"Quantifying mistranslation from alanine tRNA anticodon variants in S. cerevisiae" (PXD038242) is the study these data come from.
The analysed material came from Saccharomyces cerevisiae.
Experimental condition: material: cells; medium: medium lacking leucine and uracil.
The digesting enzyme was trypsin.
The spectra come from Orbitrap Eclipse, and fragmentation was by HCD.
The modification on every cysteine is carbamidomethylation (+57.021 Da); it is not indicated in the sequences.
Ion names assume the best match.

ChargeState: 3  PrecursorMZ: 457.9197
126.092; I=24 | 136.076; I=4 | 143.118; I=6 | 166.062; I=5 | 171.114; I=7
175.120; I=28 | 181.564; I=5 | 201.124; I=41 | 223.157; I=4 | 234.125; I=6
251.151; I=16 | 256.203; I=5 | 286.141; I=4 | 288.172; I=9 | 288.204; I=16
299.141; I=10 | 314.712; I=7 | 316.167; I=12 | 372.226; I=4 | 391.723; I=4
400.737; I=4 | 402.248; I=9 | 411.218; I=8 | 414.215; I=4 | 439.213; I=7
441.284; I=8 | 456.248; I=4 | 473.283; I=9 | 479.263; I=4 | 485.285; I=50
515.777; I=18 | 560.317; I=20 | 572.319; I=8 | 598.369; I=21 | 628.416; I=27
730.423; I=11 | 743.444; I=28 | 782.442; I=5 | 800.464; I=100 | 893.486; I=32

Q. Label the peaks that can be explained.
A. 126.092: immonium K(ac)-NH3, 136.076: immonium Y, 143.118: immonium K(ac), 175.120: y1, 201.124: a2, 288.204: y2, 402.248: y3, 414.215: internal LHY, 473.283: y4, 479.263: b4, 515.777: y8++, 560.317: y5, 572.319: y9++, 730.423: y6, 893.486: y7

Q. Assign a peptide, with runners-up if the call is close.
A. DLLHYK[Acetyl]SANLR (99%)